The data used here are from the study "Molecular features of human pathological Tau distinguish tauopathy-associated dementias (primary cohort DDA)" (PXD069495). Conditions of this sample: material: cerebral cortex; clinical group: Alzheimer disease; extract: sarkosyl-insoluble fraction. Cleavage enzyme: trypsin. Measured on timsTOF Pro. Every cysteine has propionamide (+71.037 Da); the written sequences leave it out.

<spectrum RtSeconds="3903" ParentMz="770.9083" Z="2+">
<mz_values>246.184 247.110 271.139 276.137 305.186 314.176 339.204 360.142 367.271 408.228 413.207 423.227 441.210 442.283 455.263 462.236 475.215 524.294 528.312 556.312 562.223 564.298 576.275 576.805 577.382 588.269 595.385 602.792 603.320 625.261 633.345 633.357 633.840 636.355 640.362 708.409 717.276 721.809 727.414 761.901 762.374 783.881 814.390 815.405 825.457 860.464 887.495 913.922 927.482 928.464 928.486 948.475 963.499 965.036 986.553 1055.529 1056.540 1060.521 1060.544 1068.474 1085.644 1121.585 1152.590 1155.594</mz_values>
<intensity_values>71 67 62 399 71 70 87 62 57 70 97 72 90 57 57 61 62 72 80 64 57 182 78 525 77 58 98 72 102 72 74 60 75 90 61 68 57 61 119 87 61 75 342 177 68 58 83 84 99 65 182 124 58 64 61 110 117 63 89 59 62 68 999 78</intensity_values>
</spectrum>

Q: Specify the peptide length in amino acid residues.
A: Residue count: 14.

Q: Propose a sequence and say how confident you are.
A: FQIPQISYASTSAK, 99%

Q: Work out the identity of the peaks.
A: 1152.590 (y11); 576.805 (y11^2+); 276.137 (b2); 814.390 (y8); 564.298 (y6); 727.414 (b6); 1056.540 (y10 13C); 1055.529 (y10); 927.482 (y9); 339.204 (QIP internal); 761.901 (prec-H2O^2+); 633.345 (y12^2+); 305.186 (y3)

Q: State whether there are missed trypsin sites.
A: Zero missed sites.

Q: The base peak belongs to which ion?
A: It is y11 at m/z 1152.590: the last 11 residues (PQISYASTSAK), charge 1+.

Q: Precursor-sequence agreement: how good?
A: Calculated m/z 770.9039 implies an error of +5.7 ppm.